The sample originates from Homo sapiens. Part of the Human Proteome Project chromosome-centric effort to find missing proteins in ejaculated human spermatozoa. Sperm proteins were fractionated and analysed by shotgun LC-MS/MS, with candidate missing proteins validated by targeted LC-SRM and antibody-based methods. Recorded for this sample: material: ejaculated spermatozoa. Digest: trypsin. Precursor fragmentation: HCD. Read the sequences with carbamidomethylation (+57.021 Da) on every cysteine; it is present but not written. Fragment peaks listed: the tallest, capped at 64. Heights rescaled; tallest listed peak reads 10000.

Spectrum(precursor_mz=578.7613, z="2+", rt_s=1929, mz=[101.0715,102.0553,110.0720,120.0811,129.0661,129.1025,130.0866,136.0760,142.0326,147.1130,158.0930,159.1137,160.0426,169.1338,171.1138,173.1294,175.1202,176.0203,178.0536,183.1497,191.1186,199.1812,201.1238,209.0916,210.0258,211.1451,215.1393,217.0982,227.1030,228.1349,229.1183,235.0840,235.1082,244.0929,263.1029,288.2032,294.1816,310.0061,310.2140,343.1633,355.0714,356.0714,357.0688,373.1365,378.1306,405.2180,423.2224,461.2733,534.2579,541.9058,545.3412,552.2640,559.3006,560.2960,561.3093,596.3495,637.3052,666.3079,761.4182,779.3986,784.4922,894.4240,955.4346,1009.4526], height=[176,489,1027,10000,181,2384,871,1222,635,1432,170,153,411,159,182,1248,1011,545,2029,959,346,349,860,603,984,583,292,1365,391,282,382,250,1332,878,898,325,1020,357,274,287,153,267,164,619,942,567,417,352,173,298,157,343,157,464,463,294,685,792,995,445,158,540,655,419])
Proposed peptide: FDDINQ[Deamidated]EFK (confidence 80%); else FDDIN[Deamidated]QEFK (confidence 20%)
From protein: Dynein axonemal heavy chain 17 (DNAH17, Q9UFH2)
Location: 1520-1528
Marked peaks, assuming the first: 102.0553 [Imm-E]; 120.0811 [Imm-F]; 129.1025 [y1-H2O]; 130.0866 [y1-NH3]; 147.1130 [y1]; 201.1238 [int. DI-CO]; 228.1349 [int. IN]; 229.1183 [int. DI]; 235.1082 [a2]; 244.0929 [int. NQ[Deamidated]]; 263.1029 [b2]; 294.1816 [y2]; 343.1633 [int. DIN]; 373.1365 [int. NQ[Deamidated]E]; 378.1306 [b3]; 405.2180 [y3-H2O]; 423.2224 [y3]; 534.2579 [y4-H2O]; 552.2640 [y4]; 666.3079 [y5]; 779.3986 [y6]; 894.4240 [y7]; 1009.4526 [y8]